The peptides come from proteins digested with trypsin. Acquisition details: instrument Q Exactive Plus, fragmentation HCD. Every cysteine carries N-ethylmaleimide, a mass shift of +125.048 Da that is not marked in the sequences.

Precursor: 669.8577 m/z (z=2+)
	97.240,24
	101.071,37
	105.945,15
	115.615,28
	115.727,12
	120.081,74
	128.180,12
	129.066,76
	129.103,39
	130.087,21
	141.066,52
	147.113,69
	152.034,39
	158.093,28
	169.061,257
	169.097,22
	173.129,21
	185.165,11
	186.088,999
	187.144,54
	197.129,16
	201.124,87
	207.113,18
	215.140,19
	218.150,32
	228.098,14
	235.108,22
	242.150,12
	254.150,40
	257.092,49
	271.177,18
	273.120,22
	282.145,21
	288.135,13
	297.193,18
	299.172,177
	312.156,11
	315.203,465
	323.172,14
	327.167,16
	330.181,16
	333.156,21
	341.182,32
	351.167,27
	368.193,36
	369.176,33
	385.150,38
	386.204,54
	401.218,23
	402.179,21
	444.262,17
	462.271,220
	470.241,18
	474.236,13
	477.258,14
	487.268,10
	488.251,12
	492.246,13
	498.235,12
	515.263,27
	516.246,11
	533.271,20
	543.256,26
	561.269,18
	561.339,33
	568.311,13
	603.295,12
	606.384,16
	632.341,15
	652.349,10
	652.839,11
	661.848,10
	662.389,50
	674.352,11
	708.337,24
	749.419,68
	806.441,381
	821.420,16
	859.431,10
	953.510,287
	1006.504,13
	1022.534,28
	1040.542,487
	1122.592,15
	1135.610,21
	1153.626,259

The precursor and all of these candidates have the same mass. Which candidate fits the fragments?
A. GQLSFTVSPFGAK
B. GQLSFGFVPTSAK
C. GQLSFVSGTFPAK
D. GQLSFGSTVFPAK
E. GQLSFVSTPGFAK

D - GQLSFGSTVFPAK. b and y ions that find a matching peak: 11 for A, 12 for B, 14 for C, 16 for D and 12 for E.

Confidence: 99%
Peak assignments:
101.071: immonium Q
120.081: immonium F
129.103: y1-H2O
130.087: y1-NH3
147.113: y1
158.093: a2
169.061: b2-NH3
169.097: PA internal
186.088: b2
201.124: y2-NH3
207.113: SF-CO internal
218.150: y2
235.108: SF internal
242.150: QL internal
271.177: a3
282.145: b3-NH3
297.193: y3-H2O
299.172: b3
315.203: y3
368.193: b4-H2O
369.176: b4-NH3
386.204: b4
444.262: y4-H2O
462.271: y4
477.258: y9++
515.263: b5-H2O
516.246: b5-NH3
533.271: b5
561.339: y5
568.311: y11-H2O++
632.341: y12-H2O++
662.389: y6
749.419: y7
806.441: y8
859.431: b9-H2O
953.510: y9
1006.504: b10-H2O
1022.534: y10-H2O
1040.542: y10
1135.610: y11-H2O
1153.626: y11